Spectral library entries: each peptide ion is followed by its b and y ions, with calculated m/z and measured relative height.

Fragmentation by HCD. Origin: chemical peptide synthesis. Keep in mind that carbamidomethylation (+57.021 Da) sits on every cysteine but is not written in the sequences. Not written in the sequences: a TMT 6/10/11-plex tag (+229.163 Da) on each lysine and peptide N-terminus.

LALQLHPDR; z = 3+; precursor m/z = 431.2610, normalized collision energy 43
picco 175.119 int. 98 [y1+]
picco 194.103 int. 1 [y3++]
picco 262.632 int. 5 [y4++]
picco 290.146 int. 9 [y2+]
picco 343.254 int. 52 [b1+]
picco 387.199 int. 59 [y3+]
picco 414.291 int. 100 [b2+]
picco 524.258 int. 8 [y4+]
picco 527.375 int. 42 [b3+]
picco 637.342 int. 3 [y5+]
picco 655.434 int. 18 [b4+]

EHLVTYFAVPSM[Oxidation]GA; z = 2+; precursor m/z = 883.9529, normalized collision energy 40
picco 294.112 int. 41 [y3+]
picco 359.213 int. 35 [b1+]
picco 381.144 int. 16 [y4+]
picco 478.197 int. 44 [y5+]
picco 496.272 int. 100 [b2+]
picco 609.356 int. 96 [b3+]
picco 708.424 int. 64 [b4+]
picco 809.472 int. 39 [b5+]
picco 972.535 int. 26 [b6+]
picco 1119.604 int. 29 [b7+]
picco 1190.641 int. 17 [b8+]

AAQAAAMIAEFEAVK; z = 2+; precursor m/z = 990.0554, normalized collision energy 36
picco 301.207 int. 25 [b1+]
picco 372.244 int. 26 [b2+]
picco 376.276 int. 100 [y1+]
picco 475.344 int. 19 [y2+]
picco 500.303 int. 42 [b3+]
picco 546.381 int. 33 [y3+]
picco 571.340 int. 35 [b4+]
picco 642.377 int. 34 [b5+]
picco 675.424 int. 13 [y4+]
picco 713.414 int. 43 [b6+]
picco 822.492 int. 18 [y5+]
picco 844.455 int. 36 [b7+]
picco 951.535 int. 9 [y6+]
picco 957.539 int. 18 [b8+]
picco 1022.572 int. 15 [y7+]
picco 1028.576 int. 11 [b9+]
picco 1135.656 int. 9 [y8+]
picco 1157.619 int. 7 [b10+]
picco 1266.697 int. 6 [y9+]
picco 1304.687 int. 2 [b11+]
picco 1337.734 int. 5 [y10+]
picco 1408.771 int. 3 [y11+]
picco 1433.730 int. 3 [b12+]
picco 1479.808 int. 2 [y12+]
picco 1504.767 int. 2 [b13+]

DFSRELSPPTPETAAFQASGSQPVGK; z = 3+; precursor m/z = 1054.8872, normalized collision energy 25
picco 433.297 int. 18 [y2+]
picco 629.418 int. 91 [y4+]
picco 680.359 int. 18 [b10++]
picco 757.477 int. 9 [y5+]
picco 793.407 int. 9 [b12++]
picco 844.509 int. 9 [y6+]
picco 879.449 int. 9 [b14++]
picco 901.530 int. 27 [y7+]
picco 902.476 int. 27 [y16++]
picco 914.968 int. 55 [b15++]
picco 977.525 int. 9 [b6+]
picco 1001.526 int. 18 [y18++]
picco 1050.052 int. 73 [y19++]
picco 1052.531 int. 55 [b17++]
picco 1059.600 int. 27 [y9+]
picco 1064.557 int. 55 [b7+]
picco 1088.050 int. 55 [b18++]
picco 1093.568 int. 9 [y20++]
picco 1131.566 int. 36 [b19++]
picco 1160.076 int. 18 [b20++]
picco 1187.658 int. 18 [y10+]
picco 1203.592 int. 27 [b21++]
picco 1267.622 int. 100 [b22++]
picco 1334.727 int. 9 [y11+]
picco 1359.711 int. 18 [b10+]
picco 1365.682 int. 9 [b24++]
picco 1409.732 int. 9 [y25++]

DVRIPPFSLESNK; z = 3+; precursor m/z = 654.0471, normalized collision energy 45
picco 300.687 int. 65 [b3++]
picco 345.197 int. 100 [b1+]
picco 376.276 int. 85 [y1+]
picco 405.755 int. 15 [b5++]
picco 444.266 int. 32 [b2+]
picco 454.282 int. 11 [b6++]
picco 490.319 int. 24 [y2+]
picco 527.816 int. 7 [b7++]
picco 571.332 int. 16 [b8++]
picco 577.351 int. 54 [y3+]
picco 600.367 int. 28 [b3+]
picco 624.345 int. 12 [y9++]
picco 692.395 int. 10 [b10++]
picco 706.393 int. 32 [y4+]
picco 713.451 int. 7 [b4+]
picco 808.472 int. 13 [y12++]
picco 819.477 int. 9 [y5+]
picco 906.509 int. 13 [y6+]
picco 1053.578 int. 7 [y7+]
picco 1150.631 int. 10 [y8+]
picco 1247.683 int. 9 [y9+]

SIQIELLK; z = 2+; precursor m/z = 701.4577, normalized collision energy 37
picco 317.202 int. 77 [b1+]
picco 376.276 int. 90 [y1+]
picco 430.286 int. 58 [b2+]
picco 489.360 int. 50 [y2+]
picco 558.345 int. 100 [b3+]
picco 602.444 int. 49 [y3+]
picco 671.429 int. 44 [b4+]
picco 731.486 int. 58 [y4+]
picco 800.472 int. 79 [b5+]
picco 844.570 int. 37 [y5+]
picco 913.556 int. 51 [b6+]
picco 972.629 int. 30 [y6+]
picco 1026.640 int. 27 [b7+]
picco 1085.713 int. 16 [y7+]

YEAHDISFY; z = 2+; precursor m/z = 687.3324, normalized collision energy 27
picco 182.081 int. 2 [y1+]
picco 329.150 int. 8 [y2+]
picco 365.690 int. 7 [b4++]
picco 416.182 int. 2 [y3+]
picco 423.203 int. 100 [b5++]
picco 479.745 int. 43 [b6++]
picco 522.276 int. 5 [b2+]
picco 523.261 int. 62 [b7++]
picco 593.313 int. 9 [b3+]
picco 596.795 int. 13 [b8++]
picco 730.372 int. 9 [b4+]
picco 845.399 int. 21 [b5+]
picco 958.483 int. 13 [b6+]
picco 1045.515 int. 8 [b7+]